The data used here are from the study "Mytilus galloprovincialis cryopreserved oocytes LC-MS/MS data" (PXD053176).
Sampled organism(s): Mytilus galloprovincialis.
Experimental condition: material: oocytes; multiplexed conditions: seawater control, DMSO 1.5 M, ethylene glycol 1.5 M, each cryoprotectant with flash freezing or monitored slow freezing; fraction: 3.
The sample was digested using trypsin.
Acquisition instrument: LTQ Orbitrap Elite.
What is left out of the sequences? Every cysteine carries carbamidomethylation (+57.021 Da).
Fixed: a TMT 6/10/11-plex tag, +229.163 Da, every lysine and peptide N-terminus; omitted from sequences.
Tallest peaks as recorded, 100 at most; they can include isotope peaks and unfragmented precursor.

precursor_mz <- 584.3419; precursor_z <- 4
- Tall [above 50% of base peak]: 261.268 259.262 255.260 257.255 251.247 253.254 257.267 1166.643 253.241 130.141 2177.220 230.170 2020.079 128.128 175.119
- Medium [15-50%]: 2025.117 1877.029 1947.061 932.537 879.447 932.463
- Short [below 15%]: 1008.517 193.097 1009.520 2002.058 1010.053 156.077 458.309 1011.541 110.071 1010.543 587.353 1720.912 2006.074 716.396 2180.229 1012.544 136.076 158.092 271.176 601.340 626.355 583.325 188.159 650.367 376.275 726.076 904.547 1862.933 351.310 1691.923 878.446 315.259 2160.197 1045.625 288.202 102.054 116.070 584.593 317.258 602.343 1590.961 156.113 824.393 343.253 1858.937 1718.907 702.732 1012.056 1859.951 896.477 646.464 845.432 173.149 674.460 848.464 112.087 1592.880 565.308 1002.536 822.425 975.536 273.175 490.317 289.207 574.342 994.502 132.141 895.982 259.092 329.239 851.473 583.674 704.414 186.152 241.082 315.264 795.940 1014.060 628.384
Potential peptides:
1) SKEEIKSEEEAVIR (high, 90%)
Chemical formula: C93[13C]12H179N22[15N]3O33 | Calculated monoisotopic mass: 2333.3411 Da | Precursor mass error: -1.1 ppm | Backbone bonds with an ion: 10 of 13 | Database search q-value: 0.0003 | Organism: Mytilus galloprovincialis | Neutral mass: 2333.338 Da | Order taken from the database: S1-K2, A11-V12
Peak labels:
175.119,y1
288.202,y2
458.309,y4
587.353,y5
716.396,y6
845.432,y7
932.463,y8
674.460,b2
932.537,b4
1045.625,b5
1877.029,b10
626.355,b10^3
2160.197,b13
158.092,y1-NH3
271.176,y2-NH3
822.425,y12-NH3^2
646.464,a2
904.547,a4
102.054,imm. E
112.087,imm. R-NH3
230.170,tag ion
128.128,reporter
130.141,reporter